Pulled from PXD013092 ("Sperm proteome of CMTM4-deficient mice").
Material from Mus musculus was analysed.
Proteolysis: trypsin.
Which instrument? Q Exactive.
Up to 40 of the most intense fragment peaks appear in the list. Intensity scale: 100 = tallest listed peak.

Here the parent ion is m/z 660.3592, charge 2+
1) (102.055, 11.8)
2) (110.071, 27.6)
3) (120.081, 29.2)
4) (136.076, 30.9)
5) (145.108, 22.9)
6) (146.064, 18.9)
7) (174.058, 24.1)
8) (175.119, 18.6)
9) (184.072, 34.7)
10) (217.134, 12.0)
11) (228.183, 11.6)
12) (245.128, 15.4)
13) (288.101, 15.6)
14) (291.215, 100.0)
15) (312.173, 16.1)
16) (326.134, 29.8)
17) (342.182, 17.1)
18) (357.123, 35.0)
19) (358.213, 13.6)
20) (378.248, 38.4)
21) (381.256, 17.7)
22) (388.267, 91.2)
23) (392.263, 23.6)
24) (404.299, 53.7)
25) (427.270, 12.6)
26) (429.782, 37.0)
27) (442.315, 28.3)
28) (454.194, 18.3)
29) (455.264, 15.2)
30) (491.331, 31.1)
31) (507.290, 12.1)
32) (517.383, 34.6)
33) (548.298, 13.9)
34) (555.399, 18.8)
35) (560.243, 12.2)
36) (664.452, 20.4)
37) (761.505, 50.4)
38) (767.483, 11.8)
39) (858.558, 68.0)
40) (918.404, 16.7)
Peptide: (ac)-MNSSPPFLLK(itraq4) (confidence 99%)
Modifications: acetylation on the N-terminus and an iTRAQ 4-plex tag on K10 | Chemical formula: C58[13C]3H98N13[15N]O16S | Theoretical neutral mass: 1318.7077 Da | Error: -2.9 ppm | Matched intensity: 54% | Bonds covered: 8 of 9 | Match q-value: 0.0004 | Neutral mass: 1318.704 Da
Matched peaks: Imm-F at 120.081 | intact tag at 145.108 | a1+ at 146.064 | b1+ at 174.058 | internal-PF-CO at 217.134 | internal-PF at 245.128 | b2+ at 288.101 | y1+ at 291.215 | internal-PPF at 342.182 | b3-H2O+ at 357.123 | internal-PFL at 358.213 | y5++ at 381.256 | y2+ at 404.299 | y6++ at 429.782 | internal-PPFL at 455.264 | y3+ at 517.383 | y4+ at 664.452 | y5+ at 761.505 | y6+ at 858.558